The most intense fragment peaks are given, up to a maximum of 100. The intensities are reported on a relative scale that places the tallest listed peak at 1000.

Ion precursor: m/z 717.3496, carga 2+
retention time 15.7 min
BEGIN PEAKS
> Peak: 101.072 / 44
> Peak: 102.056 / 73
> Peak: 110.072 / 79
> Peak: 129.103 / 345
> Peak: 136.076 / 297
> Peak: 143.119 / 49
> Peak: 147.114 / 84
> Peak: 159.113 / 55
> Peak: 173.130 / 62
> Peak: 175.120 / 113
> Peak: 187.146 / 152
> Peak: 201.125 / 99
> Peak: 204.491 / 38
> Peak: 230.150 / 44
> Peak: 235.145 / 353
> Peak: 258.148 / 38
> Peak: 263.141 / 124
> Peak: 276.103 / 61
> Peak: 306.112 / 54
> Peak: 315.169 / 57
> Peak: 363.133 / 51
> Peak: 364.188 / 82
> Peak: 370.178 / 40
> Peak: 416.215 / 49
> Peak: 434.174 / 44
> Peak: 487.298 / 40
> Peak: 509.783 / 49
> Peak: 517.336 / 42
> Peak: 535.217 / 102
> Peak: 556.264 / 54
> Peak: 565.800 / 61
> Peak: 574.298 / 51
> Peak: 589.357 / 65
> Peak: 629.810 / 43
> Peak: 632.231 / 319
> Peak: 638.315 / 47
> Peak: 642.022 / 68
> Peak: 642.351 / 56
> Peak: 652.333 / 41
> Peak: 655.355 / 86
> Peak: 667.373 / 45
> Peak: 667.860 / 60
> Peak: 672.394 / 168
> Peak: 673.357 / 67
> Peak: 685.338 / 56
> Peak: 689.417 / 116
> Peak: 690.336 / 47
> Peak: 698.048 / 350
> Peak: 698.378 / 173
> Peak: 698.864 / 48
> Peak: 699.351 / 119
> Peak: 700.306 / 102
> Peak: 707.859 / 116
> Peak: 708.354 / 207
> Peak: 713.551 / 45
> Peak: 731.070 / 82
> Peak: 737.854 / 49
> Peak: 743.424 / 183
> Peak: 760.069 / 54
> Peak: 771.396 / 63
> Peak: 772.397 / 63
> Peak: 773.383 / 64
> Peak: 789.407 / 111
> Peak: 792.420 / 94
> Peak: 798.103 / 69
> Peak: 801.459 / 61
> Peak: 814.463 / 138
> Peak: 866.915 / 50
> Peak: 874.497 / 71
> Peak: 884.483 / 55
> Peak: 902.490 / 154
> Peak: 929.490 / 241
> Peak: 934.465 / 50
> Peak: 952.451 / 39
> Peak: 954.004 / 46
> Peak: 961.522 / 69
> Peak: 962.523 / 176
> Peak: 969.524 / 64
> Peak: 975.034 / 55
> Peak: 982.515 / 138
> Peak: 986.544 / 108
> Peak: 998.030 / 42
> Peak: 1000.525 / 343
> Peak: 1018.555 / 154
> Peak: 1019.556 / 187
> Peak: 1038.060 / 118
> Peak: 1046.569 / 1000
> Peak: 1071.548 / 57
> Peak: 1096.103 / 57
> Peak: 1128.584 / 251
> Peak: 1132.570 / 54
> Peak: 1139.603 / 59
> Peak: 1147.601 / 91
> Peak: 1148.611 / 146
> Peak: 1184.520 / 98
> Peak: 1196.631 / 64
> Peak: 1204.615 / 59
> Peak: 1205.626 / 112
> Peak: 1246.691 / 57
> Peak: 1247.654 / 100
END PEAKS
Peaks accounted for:
* 175.120 = y1 +R
* 487.298 = y5
* 672.394 = y7 +GQ
* 743.424 = y8 +A
* 814.463 = y9 +A
* 929.490 = y10 +D
* 1000.525 = y11 +A
* 1071.548 = y12 +A
* 1128.584 = y13 +G
* 638.315 = y14++ +M(ox)
* 306.112 = b3 +SAM(ox)
* 363.133 = b4 +G
* 434.174 = b5 +A
* 655.355 = y7-NH3
* 982.515 = y11-H2O
* 629.810 = y14-NH3++
* 708.354 = prec-H2O++
* 101.072 = immonium Q
Peptide: SAM(ox)GAADAAGQALGAR
Confidence: confident
PTMs: oxidation on M3; Chemical formula: C56H96N20O22S; Calculated monoisotopic mass: 1432.6729 Da; Precursor mass error: +8.2 ppm; Share of listed intensity explained: 21%; Bonds covered: 10 of 15; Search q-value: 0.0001; Measured neutral mass: 1432.685 Da; Stretches of unproven order: S1-A2, G10-Q11, A12-A15
Probably mixed in: VTKEETTIVEGSGQTAEIKK, 3+, precursor 716.72. Ions: y1 147.114, b2 201.125, y4 517.336, b7 789.407, b8 902.490, y10 1018.555, y11 1147.601

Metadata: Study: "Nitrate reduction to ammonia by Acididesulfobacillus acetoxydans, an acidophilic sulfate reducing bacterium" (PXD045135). The sample was taken from Acididesulfobacillus acetoxydans. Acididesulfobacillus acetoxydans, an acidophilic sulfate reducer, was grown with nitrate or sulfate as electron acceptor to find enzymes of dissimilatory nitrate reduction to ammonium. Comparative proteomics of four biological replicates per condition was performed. Sample details: strain: DSM 29876; material: cells; medium: anoxic basal medium with glycerol and yeast extract; time: mid-exponential phase; treatment: nitrate as electron acceptor (20 mM nitrate). Digestion was done with trypsin. Acquisition: HCD on Orbitrap Exploris 480.